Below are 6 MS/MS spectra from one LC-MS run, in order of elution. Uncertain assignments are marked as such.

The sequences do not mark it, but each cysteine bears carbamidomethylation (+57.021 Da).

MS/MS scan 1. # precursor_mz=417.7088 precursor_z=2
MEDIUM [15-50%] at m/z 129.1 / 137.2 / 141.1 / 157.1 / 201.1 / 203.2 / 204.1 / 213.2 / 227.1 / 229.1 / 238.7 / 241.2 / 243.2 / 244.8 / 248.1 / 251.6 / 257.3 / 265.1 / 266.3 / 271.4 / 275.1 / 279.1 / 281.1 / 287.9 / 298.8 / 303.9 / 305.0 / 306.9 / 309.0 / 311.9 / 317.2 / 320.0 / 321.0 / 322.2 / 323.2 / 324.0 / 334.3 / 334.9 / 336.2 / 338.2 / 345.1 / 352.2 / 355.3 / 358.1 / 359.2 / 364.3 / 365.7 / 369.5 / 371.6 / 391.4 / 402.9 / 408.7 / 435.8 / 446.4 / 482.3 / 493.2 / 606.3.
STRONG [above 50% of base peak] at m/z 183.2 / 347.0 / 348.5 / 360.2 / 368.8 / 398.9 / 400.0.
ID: EVIECGK (low)
Fragment annotation:
m/z 129.1: y1-H2O
m/z 201.1: a2
m/z 204.1: y2
m/z 229.1: b2
m/z 303.9: y5++
m/z 324.0: b3-H2O
m/z 364.3: y3
m/z 408.7: precursor-H2O++
m/z 493.2: y4
m/z 606.3: y5

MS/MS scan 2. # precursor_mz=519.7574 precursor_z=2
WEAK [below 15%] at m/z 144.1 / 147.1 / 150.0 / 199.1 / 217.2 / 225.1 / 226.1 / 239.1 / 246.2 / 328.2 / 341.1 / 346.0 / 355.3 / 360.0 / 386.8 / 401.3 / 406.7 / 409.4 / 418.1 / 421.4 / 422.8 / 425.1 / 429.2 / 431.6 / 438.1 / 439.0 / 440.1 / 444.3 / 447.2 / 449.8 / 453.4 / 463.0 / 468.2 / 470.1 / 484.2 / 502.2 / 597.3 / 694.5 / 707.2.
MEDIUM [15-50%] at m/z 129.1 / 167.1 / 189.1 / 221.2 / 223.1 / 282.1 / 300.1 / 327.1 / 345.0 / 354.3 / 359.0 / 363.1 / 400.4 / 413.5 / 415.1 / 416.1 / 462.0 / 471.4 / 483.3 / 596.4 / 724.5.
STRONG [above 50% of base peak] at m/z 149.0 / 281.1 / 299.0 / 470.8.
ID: DTQLT(ph)PRK (high)
Theoretical neutral mass: 1037.4907 Da
Explained intensity: 36%
Bonds covered: 4 of 7
Order not fixed by the main ion series: D1-T2, L4-T5, P6-R7
Fragment annotation:
m/z 129.1: y1-H2O
m/z 147.1: y1
m/z 189.1: a2
m/z 199.1: b2-H2O
m/z 217.2: b2
m/z 299.0: y5-H3PO4++
m/z 327.1: b3-H2O
m/z 345.0: b3
m/z 400.4: y3
m/z 401.3: y3 M+1
m/z 470.8: precursor-H3PO4++
m/z 483.3: y4-H3PO4
m/z 596.4: y5-H3PO4
m/z 597.3: y5-H3PO4 M+1
m/z 694.5: y5
m/z 724.5: y6-H3PO4

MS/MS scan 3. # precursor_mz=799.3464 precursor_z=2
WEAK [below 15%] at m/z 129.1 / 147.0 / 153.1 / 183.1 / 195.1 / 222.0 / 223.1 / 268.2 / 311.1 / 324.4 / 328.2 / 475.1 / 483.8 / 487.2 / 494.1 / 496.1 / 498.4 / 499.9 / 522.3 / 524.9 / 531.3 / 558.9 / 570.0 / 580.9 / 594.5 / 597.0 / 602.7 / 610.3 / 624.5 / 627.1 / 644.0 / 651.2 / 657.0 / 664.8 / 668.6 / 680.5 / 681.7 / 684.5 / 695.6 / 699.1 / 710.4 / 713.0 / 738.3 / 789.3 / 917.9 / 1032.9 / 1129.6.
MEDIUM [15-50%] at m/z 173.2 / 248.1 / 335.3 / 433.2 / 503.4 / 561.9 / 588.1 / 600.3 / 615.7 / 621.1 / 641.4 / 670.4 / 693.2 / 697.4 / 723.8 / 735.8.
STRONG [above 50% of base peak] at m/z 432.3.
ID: EATS(ph)PNGTNDVPSTK (moderate); or EAT(ph)SPNGTNDVPSTK (very low)
The fragments leave the site open.
Fragment annotation (top candidate):
m/z 129.1: y1-H2O
m/z 147.0: y1
m/z 173.2: a2
m/z 183.1: b2-H2O
m/z 248.1: y2
m/z 335.3: y3
m/z 432.3: y4
m/z 433.2: y4 M+1
m/z 531.3: y5
m/z 1129.6: y11

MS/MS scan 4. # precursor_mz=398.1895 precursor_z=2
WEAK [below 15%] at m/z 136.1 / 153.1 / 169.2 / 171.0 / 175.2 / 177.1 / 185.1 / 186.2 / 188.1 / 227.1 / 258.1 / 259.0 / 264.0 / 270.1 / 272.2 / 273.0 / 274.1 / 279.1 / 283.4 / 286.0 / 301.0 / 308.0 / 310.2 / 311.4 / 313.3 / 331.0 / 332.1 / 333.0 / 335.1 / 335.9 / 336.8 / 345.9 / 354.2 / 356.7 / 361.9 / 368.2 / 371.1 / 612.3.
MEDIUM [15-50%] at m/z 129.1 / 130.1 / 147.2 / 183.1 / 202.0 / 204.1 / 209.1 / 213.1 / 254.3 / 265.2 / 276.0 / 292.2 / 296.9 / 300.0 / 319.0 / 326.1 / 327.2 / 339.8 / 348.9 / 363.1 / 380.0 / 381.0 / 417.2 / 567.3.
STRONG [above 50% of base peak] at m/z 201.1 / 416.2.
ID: IS(ph)VPDGK (high)
Theoretical neutral mass: 794.3575 Da
Explained intensity: 23%
Bonds covered: 4 of 6
Order not fixed by the main ion series: I1-V3
Fragment annotation:
m/z 147.2: y1
m/z 183.1: b2-H3PO4
m/z 204.1: y2
m/z 319.0: y3
m/z 348.9: precursor-H3PO4++
m/z 380.0: b3
m/z 416.2: y4
m/z 417.2: y4 M+1

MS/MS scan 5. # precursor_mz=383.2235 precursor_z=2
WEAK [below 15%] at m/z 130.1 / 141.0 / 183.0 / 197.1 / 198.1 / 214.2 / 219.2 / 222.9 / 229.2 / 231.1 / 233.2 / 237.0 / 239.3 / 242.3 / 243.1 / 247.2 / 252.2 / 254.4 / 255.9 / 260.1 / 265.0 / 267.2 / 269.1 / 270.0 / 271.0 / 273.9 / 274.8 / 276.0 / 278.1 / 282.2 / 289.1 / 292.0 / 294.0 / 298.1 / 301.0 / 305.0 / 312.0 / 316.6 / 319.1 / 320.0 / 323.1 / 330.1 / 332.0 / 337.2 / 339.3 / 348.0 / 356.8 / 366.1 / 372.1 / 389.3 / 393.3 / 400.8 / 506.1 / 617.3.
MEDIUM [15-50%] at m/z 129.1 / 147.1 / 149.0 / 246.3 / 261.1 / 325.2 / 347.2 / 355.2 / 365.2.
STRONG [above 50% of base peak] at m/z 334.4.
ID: no confident match

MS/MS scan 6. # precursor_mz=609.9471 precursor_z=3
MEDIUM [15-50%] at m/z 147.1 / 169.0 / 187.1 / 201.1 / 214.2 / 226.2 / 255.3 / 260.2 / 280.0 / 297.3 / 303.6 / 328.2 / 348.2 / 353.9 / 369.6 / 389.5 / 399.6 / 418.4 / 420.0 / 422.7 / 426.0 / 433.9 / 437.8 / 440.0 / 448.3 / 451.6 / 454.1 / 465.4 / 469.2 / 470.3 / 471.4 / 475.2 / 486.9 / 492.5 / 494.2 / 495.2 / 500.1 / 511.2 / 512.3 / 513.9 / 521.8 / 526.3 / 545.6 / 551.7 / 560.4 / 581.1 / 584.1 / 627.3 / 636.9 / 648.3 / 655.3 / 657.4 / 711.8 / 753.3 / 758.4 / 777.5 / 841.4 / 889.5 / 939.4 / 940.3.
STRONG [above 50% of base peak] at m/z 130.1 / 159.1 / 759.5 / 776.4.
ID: RGS(ph)ADGEWIQCEVLK (very high)
Theoretical neutral mass: 1826.8022 Da
Explained intensity: 33%
Bonds covered: 7 of 14
Order not fixed by the main ion series: R1-G2, S3-E7, C11-V13
Fragment annotation:
m/z 147.1: y1
m/z 159.1: Imm-W
m/z 214.2: b2
m/z 260.2: y2
m/z 328.2: b7-H3PO4++
m/z 469.2: b5-H3PO4
m/z 471.4: y4-NH3
m/z 526.3: b6-H3PO4
m/z 648.3: y5
m/z 655.3: b7-H3PO4
m/z 753.3: b7
m/z 758.4: y6-H2O
m/z 776.4: y6
m/z 777.5: y6 M+1
m/z 841.4: b14++ or b8-H3PO4
m/z 889.5: y7
m/z 939.4: b8
m/z 940.3: b8 M+1

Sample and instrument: This one is from Saccharomyces cerevisiae. The study examines how the TORC1 regulators Ait1, Gcn2 and SEAC/GATOR tune TORC1 signalling in budding yeast as cells shift from glutamine to proline medium and then to complete nitrogen starvation. Phosphoproteomics, with total protein measured from the enrichment flow-through, is compared across mutant strains and nitrogen conditions. Proteolysis was carried out with trypsin. Spectrometer: Orbitrap Fusion Lumos. Low-resolution MS/MS; allow 0.5 m/z on fragment masses.